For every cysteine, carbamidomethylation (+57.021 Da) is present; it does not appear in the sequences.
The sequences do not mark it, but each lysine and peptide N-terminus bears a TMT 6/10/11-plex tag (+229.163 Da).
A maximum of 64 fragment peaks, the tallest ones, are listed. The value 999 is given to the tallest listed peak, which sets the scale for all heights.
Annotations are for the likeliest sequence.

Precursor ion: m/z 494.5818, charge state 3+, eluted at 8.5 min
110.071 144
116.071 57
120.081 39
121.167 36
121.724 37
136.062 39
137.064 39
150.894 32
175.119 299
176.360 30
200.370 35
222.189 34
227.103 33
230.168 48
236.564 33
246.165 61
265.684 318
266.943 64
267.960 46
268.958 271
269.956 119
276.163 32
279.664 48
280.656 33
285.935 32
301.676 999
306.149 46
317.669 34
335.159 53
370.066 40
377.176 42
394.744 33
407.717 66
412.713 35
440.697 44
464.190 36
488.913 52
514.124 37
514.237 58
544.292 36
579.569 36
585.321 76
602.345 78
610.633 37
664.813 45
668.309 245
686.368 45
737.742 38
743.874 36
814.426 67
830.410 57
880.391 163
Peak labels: imm(H) at 110.071, y2-NH3++ at 137.064, y1 at 175.119, cleaved tag at 230.168, b3++ at 301.676, y5++ at 306.149, y3 at 377.176, b5++ at 407.717, y8++ at 440.697, y4 at 514.237, b3-NH3 at 585.321, b3 at 602.345, y6 at 668.309, b5 at 814.426, y8 at 880.391
Candidates:
1) RTDPDGPHSDR - 99%
Theoretical neutral mass: 1480.7222 Da
Cleavages seen: 6 of 10
Protein: Dipeptidyl peptidase 8 (Dpp8, Q80YA7)
Residues: 82-92
Taxon: Mus musculus
Order not shown by the fragments: R1-D3, P4-D5, S9-D10

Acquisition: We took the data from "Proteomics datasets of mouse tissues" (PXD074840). Species: Mus musculus. Conditions of this sample: strain: C57BL/6N; sex: male and female mixed in TMT set. The protease used was trypsin. Acquisition: HCD on Orbitrap Exploris 240.